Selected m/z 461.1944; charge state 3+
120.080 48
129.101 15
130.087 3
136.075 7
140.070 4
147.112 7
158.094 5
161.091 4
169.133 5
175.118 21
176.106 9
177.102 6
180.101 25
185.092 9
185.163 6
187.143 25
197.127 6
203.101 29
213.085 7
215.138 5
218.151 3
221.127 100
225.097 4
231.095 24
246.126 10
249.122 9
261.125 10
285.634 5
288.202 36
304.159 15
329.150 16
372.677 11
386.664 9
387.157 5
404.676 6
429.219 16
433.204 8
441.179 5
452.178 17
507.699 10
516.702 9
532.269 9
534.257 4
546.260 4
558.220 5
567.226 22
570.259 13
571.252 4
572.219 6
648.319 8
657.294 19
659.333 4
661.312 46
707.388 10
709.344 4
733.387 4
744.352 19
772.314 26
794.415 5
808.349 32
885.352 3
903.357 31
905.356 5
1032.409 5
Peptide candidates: {"TFTEMDSHEER": "confident"}
Chemical formula: C56H84N16O23S
Calculated mass: 1380.5616 Da
Intensity explained: 53%
Cleavages seen: 9 of 10
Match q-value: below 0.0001
Species: Caenorhabditis elegans
Residues the ladder does not order: T1-F2
Peak assignments:
  221.13 a2
  120.08 imm. F
  903.36 y7
  203.10 internal TE-CO
  772.31 y6
  231.10 internal TE
  567.23 y9²⁺
  175.12 y1
  657.29 y5
  452.18 y7²⁺
  329.15 y5²⁺
  304.16 y2
  570.26 y4
  507.70 y8-H2O²⁺
  249.12 b2
  386.66 y6²⁺
  516.70 y8²⁺
  433.20 y3
  213.09 internal TE-H2O
  158.09 y1-NH3
  285.63 y4²⁺
  1032.41 y8
  558.22 y9-H2O²⁺
  225.10 internal SH
  885.35 y7-H2O

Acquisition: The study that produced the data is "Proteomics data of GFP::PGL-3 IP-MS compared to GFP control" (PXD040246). The sample comes from Caenorhabditis elegans. Sample details: material: embryos; treatment: heat stress (26 °C); extract: GFP-Trap immunoprecipitation. Proteolysis was carried out with trypsin. MS instrument: Orbitrap Exploris 480 | fragmentation: HCD.